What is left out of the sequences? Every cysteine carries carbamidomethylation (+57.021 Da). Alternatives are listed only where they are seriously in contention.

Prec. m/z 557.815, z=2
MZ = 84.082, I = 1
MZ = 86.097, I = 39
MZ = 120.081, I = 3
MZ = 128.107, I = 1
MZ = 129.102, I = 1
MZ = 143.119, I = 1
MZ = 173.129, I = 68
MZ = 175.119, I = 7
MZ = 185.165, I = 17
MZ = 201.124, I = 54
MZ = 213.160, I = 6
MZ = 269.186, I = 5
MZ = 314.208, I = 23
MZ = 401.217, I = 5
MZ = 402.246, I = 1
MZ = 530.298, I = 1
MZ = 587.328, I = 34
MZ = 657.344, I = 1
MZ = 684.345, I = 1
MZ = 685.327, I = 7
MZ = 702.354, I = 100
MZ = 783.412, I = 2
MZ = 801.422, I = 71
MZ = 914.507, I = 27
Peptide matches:
1. SIIVN[+0.9840]GQQVR [99%]
Modifications: deamidation on N5
Calculated monoisotopic mass: 1113.6142 Da
Matched intensity: 96%
Bond coverage: 6 of 9
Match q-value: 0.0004
Order not fixed by the main ion series: S1-I2, G6-Q7, Q8-V9
Annotated peaks:
MZ = 84.082, I = 1, assignment = n/a
MZ = 86.097, I = 39, assignment = immonium L/I
MZ = 120.081, I = 3, assignment = n/a
MZ = 128.107, I = 1, assignment = n/a
MZ = 129.102, I = 1, assignment = n/a
MZ = 143.119, I = 1, assignment = n/a
MZ = 173.129, I = 68, assignment = a2
MZ = 175.119, I = 7, assignment = y1
MZ = 185.165, I = 17, assignment = int IV-CO
MZ = 201.124, I = 54, assignment = b2
MZ = 213.160, I = 6, assignment = int IV
MZ = 269.186, I = 5, assignment = n/a
MZ = 314.208, I = 23, assignment = b3
MZ = 401.217, I = 5, assignment = y7++
MZ = 402.246, I = 1, assignment = y3
MZ = 530.298, I = 1, assignment = n/a
MZ = 587.328, I = 34, assignment = y5
MZ = 657.344, I = 1, assignment = n/a
MZ = 684.345, I = 1, assignment = n/a
MZ = 685.327, I = 7, assignment = y6-NH3
MZ = 702.354, I = 100, assignment = y6
MZ = 783.412, I = 2, assignment = n/a
MZ = 801.422, I = 71, assignment = y7
MZ = 914.507, I = 27, assignment = y8

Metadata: The sample was sourced from Verticillium dahliae JR2. The sample: strain: JR2; material: mycelium; medium: potato dextrose medium; time: 72 h growth; extract: GFP-Trap affinity pull-down. Proteolysis was carried out with trypsin. The instrument was Q Exactive HF. Note that fragments of known charge are reported as if singly charged.